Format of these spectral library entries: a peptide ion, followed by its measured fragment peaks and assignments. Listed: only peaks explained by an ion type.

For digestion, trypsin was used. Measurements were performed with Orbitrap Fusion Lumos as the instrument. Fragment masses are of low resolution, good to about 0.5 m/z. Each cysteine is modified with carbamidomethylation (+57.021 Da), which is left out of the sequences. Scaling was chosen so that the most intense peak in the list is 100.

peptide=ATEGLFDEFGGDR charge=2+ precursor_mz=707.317
173.19 17 b2+
444.30 17 a5+
680.24 26 y6+
698.47 50 precursor-H2O++
795.44 57 y7+
942.46 100 y8+
1055.59 18 y9+
1112.53 62 y10+
1241.65 21 y11+
Posterior probability: 0.99

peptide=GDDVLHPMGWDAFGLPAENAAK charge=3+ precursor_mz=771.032
350.75 14 y7++
500.23 9 b5+
545.09 23 y11++
603.39 14 y6+
609.28 8 a6+
700.43 100 y7+
712.66 8 b13-H2O++
865.53 9 b8+
870.54 31 y9+
1017.61 11 y10+
1223.61 21 b11+
1294.62 33 b12+
1498.73 27 b14+
1611.92 10 b15+
Posterior probability: 0.99

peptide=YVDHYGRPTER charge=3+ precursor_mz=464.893
175.15 3 y1+
235.17 19 a2+
263.13 3 b2+
339.33 10 y8+++
377.69 9 y9+++
410.70 10 y10+++
439.59 13 y7++
502.25 5 y4+
503.13 2 y4+ isotope
508.49 48 y8++
515.26 2 b4+
557.01 11 y9-H2O++
565.93 100 y9++
606.52 9 y10-H2O++
615.54 40 y10++
Posterior probability: 0.99